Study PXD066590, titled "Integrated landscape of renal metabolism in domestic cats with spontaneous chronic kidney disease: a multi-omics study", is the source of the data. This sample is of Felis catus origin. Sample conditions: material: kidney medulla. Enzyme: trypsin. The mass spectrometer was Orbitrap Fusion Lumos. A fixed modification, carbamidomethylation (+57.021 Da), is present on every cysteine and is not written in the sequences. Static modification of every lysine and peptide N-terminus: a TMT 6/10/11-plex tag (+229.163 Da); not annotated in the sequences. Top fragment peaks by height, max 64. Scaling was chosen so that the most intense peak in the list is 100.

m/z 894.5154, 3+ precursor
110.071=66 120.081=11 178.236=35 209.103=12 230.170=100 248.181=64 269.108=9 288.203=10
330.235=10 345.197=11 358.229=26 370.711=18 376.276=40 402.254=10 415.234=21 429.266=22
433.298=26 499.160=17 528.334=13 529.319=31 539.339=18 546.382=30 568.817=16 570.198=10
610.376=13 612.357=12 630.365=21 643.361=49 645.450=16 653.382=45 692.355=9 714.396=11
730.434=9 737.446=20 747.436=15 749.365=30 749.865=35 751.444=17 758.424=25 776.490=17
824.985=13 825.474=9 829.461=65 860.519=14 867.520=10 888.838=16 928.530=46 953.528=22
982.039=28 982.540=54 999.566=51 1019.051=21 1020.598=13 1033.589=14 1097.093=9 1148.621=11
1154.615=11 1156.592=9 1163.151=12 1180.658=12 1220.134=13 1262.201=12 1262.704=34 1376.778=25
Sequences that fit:
* QAVDASFKPVFEQMVLGK (very high)
Molecular formula: C115[13C]12H204N25[15N]3O32S; Calculated mass: 2680.5231 Da; Share of listed intensity explained: 40%; Cleavages seen: 14 of 17; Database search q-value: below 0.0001; Source protein: Uridine phosphorylase 1 (UPP1, A0ABI7XSI2); Location: 196-213; Measured neutral mass: 2680.524 Da
Peaks accounted for: 230.170 = intact tag; 643.361 = b4; 653.382 = b8++; 376.276 = y1; 1262.704 = y9-NH3; 546.382 = y3; 358.229 = b1; 433.298 = y2; 1376.778 = y10; 953.528 = b13++; 429.266 = b2; 1019.051 = b14++; 776.490 = y5; 751.444 = b10++; 888.838 = precursor-NH3+++; 645.450 = y4; 1033.589 = y7; 824.985 = b11++; 528.334 = b3; 1180.658 = y8; 120.081 = F immonium; 714.396 = b5; 867.520 = y11++; 330.235 = a1